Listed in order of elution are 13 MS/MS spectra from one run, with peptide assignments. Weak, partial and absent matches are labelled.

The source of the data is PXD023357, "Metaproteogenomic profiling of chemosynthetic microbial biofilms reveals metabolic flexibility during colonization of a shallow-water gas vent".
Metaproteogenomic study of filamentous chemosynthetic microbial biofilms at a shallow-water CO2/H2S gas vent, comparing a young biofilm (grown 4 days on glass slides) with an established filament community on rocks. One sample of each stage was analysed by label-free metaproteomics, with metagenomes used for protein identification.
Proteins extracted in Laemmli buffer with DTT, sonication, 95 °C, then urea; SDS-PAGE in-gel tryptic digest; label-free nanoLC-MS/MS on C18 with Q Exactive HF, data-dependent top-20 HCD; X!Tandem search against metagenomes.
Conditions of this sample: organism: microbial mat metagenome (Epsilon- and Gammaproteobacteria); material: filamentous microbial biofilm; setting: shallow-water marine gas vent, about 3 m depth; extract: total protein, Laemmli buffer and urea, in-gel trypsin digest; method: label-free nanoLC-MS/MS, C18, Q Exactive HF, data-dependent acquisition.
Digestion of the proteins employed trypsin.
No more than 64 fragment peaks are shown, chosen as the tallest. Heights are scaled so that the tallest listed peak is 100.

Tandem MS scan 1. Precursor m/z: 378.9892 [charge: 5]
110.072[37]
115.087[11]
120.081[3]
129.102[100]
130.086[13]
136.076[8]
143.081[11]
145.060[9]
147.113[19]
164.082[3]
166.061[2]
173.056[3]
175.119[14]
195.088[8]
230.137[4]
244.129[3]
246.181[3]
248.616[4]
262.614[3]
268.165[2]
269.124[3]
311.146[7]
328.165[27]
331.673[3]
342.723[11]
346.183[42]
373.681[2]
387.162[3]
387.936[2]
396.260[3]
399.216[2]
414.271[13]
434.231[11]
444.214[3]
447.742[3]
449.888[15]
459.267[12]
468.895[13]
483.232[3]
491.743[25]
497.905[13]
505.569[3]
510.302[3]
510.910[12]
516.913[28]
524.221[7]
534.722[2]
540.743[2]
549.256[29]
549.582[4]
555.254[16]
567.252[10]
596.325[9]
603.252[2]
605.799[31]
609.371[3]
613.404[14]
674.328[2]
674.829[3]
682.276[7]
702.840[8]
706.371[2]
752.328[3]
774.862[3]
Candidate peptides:
* VKN[Deamidated]GSGHIDDRDHLGNR | 90%
Theoretical neutral mass: 1889.9092 Da
Share of listed intensity explained: 56%
Fragment annotation: imm H 110.072; GS internal 145.060; N[Deamidated]G internal 173.056; y1 175.119; GH internal 195.088; y4++ 230.137; b5++ 244.129; y8+++ 328.165; y3 346.183; DDR internal 387.162; y7++ 434.231; y11+++ 449.888; y4 459.267; y12+++ 468.895; y8-NH3++ 483.232; y8++ 491.743; y13+++ 497.905; y14+++ 516.913; DRDH internal 524.221; y9-NH3++ 540.743; y9++ 549.256; y15+++ 555.254; y5 596.325; y10++ 605.799; y11++ 674.328; y11++ isotope 674.829; y12++ 702.840; y14++ 774.862

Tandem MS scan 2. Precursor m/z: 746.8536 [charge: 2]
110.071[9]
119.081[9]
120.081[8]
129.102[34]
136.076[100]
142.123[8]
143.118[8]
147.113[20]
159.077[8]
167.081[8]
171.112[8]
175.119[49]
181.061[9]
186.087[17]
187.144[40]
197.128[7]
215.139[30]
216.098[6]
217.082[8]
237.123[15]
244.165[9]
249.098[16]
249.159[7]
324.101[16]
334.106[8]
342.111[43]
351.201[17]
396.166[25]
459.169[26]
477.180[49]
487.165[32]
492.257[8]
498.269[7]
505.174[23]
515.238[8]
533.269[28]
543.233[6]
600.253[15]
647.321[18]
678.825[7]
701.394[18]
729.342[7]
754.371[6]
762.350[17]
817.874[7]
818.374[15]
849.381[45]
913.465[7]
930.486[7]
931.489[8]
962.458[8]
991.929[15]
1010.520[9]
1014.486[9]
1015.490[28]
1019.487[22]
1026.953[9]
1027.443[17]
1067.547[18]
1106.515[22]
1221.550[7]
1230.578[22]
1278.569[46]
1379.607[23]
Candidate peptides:
* ITGS[Formyl]SGLSDEEIEK | 90%
Theoretical neutral mass: 1491.6940 Da
Share of listed intensity explained: 30%
Fragment annotation: y1-H2O 129.102; y1 147.113; a2 187.144; b2-H2O 197.128; b2 215.139; a3 244.165; y5 647.321; y6 762.350; y7 849.381; y8 962.458; y9 1019.487; y10 1106.515; y11 1221.550; y12 1278.569; y13 1379.607

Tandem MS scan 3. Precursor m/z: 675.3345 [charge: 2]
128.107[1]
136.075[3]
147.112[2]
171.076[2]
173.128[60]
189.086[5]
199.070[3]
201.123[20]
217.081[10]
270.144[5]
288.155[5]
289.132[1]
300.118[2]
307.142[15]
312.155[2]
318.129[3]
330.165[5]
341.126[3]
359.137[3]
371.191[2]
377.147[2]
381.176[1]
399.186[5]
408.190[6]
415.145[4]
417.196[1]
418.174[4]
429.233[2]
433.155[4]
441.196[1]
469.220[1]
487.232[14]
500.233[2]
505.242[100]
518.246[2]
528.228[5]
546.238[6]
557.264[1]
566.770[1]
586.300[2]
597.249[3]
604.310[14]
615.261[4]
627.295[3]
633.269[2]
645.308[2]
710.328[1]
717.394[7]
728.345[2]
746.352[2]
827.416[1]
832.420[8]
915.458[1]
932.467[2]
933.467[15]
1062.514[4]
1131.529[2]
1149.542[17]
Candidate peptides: unknown

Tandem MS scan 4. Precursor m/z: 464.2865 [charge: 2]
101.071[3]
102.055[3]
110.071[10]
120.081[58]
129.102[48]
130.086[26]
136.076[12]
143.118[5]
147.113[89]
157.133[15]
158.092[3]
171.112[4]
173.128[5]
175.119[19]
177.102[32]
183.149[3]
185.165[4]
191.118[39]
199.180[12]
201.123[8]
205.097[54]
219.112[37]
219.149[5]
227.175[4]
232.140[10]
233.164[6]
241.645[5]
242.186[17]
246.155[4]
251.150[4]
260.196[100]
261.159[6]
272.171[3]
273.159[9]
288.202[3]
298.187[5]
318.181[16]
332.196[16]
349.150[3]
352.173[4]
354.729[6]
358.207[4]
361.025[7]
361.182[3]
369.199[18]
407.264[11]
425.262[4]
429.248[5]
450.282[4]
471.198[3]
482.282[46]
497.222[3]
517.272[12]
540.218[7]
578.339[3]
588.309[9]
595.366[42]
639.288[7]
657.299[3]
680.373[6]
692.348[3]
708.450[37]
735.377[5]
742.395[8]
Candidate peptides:
* AFIILHGR with an M+1 precursor | 80%
* AFLILGHR with an M+1 precursor | 10%
Different peptides fit this precursor.
Fragment annotation under the best match: imm H 110.071; imm F 120.081; y1-NH3 158.092; y1 175.119; a2 191.118; b2 219.112; y2 232.140; y4++ 241.645; y5++ 298.187; b3 332.196; y3-NH3 352.173; y6++ 354.729; y3 369.199; y4 482.282; y5-NH3 578.339; y5 595.366; y6 708.450

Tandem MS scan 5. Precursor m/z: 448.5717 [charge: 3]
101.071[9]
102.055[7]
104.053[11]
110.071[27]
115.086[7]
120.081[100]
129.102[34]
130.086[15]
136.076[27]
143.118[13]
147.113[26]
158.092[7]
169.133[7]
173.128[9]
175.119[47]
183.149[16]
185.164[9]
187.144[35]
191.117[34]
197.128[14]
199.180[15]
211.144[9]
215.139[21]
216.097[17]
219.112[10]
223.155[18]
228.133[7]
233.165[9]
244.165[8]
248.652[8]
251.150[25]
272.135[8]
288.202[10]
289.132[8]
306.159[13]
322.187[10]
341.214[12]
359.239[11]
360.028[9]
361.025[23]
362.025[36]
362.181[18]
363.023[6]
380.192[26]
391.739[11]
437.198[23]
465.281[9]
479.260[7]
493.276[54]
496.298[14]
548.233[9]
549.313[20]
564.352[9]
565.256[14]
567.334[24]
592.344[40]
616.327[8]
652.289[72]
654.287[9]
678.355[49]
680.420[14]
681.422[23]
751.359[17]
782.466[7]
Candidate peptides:
* HIEIVVSQMMR with an M+1 precursor | 99%
Theoretical neutral mass: 1341.6897 Da
Share of listed intensity explained: 38%
Fragment annotation: imm Q 101.071; imm E 102.055; imm M 104.053; imm H 110.071; y1-NH3 158.092; y1 175.119; a2 223.155; b2 251.150; y2-NH3 289.132; y2 306.159; b3-H2O 362.181; b3 380.192; y3 437.198; a4 465.281; b4 493.276; y4-NH3 548.233; a5 564.352; y4 565.256; b5 592.344; y5 652.289; y6 751.359

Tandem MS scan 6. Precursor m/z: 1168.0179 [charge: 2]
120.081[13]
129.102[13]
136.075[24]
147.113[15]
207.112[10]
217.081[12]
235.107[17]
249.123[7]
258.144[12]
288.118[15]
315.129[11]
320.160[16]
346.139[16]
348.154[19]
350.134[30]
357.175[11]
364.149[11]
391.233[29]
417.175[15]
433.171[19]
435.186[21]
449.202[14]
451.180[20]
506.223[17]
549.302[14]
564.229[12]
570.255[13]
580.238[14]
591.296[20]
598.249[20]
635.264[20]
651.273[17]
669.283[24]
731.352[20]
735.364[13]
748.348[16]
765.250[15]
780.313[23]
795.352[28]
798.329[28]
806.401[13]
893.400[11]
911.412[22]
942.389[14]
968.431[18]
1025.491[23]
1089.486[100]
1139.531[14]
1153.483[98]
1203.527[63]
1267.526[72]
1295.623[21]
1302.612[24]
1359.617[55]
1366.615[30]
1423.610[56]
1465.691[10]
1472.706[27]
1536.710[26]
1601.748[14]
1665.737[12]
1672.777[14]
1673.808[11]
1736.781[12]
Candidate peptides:
* YADTFSELGVNPNMGM[Oxidation]SDLEK with an M+1 precursor | 85%
* other | 15%
Theoretical neutral mass: 2333.0192 Da
Share of listed intensity explained: 22%
Fragment annotation: imm F 120.081; y1-H2O 129.102; imm Y 136.075; y1 147.113; a2 207.112; b2 235.107; y2-H2O 258.144; b3 350.134; b4-H2O 433.171; b4 451.180; a5 570.255; b5-H2O 580.238; y5 591.296; b5 598.249; y7-CH4SO 731.352; y7 795.352; y16-CH4SO 1672.777; y16 1736.781

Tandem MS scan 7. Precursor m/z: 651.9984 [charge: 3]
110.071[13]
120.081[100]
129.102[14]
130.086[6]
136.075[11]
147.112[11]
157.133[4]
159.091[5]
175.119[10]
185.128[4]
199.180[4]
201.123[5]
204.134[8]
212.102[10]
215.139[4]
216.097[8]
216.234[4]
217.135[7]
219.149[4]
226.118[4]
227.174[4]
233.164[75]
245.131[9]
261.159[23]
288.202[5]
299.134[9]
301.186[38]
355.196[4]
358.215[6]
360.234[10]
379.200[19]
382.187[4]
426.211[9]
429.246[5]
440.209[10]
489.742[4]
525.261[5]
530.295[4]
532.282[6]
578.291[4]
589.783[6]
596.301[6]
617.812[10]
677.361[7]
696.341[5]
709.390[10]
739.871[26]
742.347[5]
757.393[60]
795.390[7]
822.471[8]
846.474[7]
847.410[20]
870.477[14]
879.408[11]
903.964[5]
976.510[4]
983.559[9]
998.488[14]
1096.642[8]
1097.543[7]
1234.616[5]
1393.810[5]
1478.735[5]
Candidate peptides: no confident match

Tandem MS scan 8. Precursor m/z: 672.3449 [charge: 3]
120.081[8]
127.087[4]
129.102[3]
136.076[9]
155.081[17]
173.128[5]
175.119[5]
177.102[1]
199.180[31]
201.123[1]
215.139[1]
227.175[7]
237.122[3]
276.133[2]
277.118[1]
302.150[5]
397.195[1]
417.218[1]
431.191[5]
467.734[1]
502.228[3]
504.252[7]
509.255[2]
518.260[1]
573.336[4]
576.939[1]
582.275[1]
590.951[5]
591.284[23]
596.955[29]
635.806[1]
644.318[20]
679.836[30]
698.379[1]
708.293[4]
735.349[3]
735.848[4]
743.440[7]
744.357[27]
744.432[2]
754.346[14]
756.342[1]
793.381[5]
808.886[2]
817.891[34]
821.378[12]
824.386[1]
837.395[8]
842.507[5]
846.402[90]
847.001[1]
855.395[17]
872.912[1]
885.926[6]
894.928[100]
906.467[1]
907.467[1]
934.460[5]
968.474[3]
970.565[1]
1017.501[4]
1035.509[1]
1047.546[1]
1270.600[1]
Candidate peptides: no peptide assigned

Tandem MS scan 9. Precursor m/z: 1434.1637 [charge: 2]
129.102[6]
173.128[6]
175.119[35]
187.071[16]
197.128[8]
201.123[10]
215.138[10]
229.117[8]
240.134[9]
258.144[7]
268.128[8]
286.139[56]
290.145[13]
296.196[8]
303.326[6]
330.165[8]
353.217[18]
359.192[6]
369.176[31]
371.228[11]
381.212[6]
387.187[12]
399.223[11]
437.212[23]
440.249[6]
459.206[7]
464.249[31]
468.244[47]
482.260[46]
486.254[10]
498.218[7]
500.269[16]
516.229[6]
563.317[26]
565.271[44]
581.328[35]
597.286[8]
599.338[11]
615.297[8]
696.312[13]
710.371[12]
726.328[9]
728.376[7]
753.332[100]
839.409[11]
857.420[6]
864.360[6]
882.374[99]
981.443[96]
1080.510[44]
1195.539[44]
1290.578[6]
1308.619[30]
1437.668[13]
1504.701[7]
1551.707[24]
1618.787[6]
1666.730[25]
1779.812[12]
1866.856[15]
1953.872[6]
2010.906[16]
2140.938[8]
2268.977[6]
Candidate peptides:
* EGVITVEEGSGLQN[Deamidated]ELDVVEGM[Oxidation]QFDR | 70%
* EGVITVEEGSGLQ[Deamidated]NELDVVEGM[Oxidation]QFDR | 20%
The fragments leave the site open.
Fragment annotation under the best match: y1 175.119; b2 187.071; a3 258.144; b3-H2O 268.128; b3 286.139; y2 290.145; TVE internal 330.165; a4 371.228; b4-H2O 381.212; b4 399.223; y3 437.212; TVEE internal 459.206; b5-H2O 482.260; b5 500.269; y4 565.271; b6-H2O 581.328; b6 599.338; b7-H2O 710.371; b7 728.376; b8-H2O 839.409; b8 857.420; y16 1866.856; y17 1953.872; y18 2010.906; y20 2268.977

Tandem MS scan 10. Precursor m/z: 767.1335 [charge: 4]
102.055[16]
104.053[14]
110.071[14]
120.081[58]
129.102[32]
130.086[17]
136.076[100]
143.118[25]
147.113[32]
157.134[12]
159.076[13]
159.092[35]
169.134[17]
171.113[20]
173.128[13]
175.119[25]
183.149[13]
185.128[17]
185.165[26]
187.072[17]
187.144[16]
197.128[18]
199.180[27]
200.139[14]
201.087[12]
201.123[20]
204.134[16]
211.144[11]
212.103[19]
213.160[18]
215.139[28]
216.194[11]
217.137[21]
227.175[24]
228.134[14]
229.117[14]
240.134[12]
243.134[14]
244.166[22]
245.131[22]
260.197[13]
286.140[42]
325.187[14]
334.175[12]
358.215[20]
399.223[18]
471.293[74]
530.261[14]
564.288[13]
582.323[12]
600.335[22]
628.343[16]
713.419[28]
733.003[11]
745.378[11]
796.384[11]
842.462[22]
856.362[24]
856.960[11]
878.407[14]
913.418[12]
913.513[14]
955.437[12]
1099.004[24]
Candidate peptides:
* ADVIMILLPDENQKEIYEAEIEPNLK and a potassium ion in place of a proton (+37.956 Da), position not fixed by the fragments | 40%
* other | 60%
Fragment annotation: imm E 102.055; imm M 104.053; y1-H2O 129.102; y1-NH3 130.086; imm Y 136.076; y1 147.113; a2 159.076; b2 187.072; y2 260.197; b3 286.140; PNL internal 325.187; IMI internal 358.215; b4 399.223; y4 471.293; b5 530.261; y5-H2O 582.323; y5 600.335; y6 713.419; y18+++ 733.003; y7 842.462; y18++ 1099.004

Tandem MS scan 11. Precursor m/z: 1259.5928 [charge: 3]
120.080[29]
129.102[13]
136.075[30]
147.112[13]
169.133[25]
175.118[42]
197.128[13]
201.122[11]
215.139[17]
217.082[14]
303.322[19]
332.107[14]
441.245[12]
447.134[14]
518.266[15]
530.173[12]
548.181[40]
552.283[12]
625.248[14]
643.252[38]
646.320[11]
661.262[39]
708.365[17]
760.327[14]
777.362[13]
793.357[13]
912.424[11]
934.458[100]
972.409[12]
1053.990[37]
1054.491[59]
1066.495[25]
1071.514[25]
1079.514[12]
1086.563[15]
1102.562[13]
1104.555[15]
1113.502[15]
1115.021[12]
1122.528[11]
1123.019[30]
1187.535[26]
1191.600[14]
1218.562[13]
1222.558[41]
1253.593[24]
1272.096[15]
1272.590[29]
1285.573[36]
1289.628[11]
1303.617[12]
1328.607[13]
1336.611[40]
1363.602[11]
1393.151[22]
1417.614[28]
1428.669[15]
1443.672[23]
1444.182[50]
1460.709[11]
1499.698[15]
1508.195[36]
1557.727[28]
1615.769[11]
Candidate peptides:
* SEDGNLVETVEIEDHPWFVAC[Carbamidomethyl]QFHPEFTSTPR with an M+3 precursor | 80%
* SEDGN[Deamidated]LVETVEIEDHPWFVAC[Carbamidomethyl]QFHPEFTSTPR with an M+2 precursor | 5%
Either deamidation, or the instrument picked a heavier isotope.
Fragment annotation under the best match: imm F 120.080; y1 175.118; b2 217.082; b3 332.107; y6 708.365; y15++ 912.424; y8 934.458; y17++ 1053.990; y9-NH3 1054.491; y9 1071.514; y18++ 1122.528

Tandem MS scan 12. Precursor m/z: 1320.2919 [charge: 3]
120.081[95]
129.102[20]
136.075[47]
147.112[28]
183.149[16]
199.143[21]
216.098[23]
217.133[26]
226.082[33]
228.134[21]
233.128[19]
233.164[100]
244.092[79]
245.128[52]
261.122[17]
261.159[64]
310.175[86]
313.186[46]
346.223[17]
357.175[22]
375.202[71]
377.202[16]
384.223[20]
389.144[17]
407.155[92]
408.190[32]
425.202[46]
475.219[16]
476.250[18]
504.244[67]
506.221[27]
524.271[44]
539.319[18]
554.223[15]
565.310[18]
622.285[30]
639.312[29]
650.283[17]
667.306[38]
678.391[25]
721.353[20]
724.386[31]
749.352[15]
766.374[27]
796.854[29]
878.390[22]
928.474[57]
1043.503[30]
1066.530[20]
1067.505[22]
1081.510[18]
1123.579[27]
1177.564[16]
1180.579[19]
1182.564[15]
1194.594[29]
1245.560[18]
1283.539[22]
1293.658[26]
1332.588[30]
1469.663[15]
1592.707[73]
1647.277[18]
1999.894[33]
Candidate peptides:
* FLNEYVQNC[Carbamidomethyl]INTVHILPFYPYSSDDGFSIVDYK with an M+1 precursor | 35%
* FLNEYVQN[Deamidated]C[Carbamidomethyl]INTVHILPFYPYSSDDGFSIVDYK | 30%
* FLNEYVQNC[Carbamidomethyl]IN[Deamidated]TVHILPFYPYSSDDGFSIVDYK | 30%
* FLNEYVQ[Deamidated]NC[Carbamidomethyl]INTVHILPFYPYSSDDGFSIVDYK | 5%
Either deamidation, or the instrument picked a heavier isotope.
Fragment annotation under the best match: imm F 120.081; y1-H2O 129.102; imm Y 136.075; y1 147.112; NT internal 216.098; PF-CO internal 217.133; NE-H2O internal 226.082; LN internal 228.134; YP-CO internal 233.128; a2 233.164; NE internal 244.092; PF internal 245.128; YP internal 261.122; b2 261.159; y2 310.175; LNE internal 357.175; b3 375.202; NEY-H2O internal 389.144; NEY internal 407.155; PFY internal 408.190; y3 425.202; a4 476.250; b4 504.244; NEYV internal 506.221; y4 524.271; a5 639.312; b5-NH3 650.283; b5 667.306; y6 724.386; b6-NH3 749.352; b6 766.374; y14++ 796.854; y15++ 878.390; y8 928.474; y9 1043.503; y11 1245.560; y12 1332.588; y14 1592.707; y17 1999.894

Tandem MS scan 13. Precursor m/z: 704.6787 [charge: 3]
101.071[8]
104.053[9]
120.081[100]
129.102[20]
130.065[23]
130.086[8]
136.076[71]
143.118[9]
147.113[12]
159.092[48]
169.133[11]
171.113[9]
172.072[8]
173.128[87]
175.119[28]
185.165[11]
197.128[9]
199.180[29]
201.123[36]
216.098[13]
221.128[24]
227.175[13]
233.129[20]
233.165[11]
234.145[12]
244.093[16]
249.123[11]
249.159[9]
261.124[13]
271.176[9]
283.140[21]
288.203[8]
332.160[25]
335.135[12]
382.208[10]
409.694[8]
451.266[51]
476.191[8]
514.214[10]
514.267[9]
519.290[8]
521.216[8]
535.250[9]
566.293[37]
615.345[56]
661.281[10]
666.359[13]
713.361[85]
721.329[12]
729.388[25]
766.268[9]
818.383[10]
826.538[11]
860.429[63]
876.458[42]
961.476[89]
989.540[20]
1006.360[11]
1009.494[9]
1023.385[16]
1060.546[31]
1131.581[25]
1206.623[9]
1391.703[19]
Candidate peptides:
* TVGNYWPYAVTFFDYVR[Methyl] | 40%
* TVGNYWPYAVTFFD[Methyl]YVR | 10%
* other | 50%
The fragments leave the site open.
Fragment annotation under the best match: imm F 120.081; imm Y 136.076; AV-CO internal 143.118; imm W 159.092; AV internal 171.113; GN internal 172.072; a2 173.128; b2 201.123; TF-CO internal 221.128; PY-CO internal 233.129; TF internal 249.123; PY internal 261.124; y2-NH3 271.176; y2 288.203; PYA internal 332.160; GNY internal 335.135; y3 451.266; GNYW internal 521.216; b5 535.250; y4 566.293; y5 713.361; b6 721.329; b7 818.383; y6 860.429; y7 961.476; y8 1060.546; y9 1131.581; y11 1391.703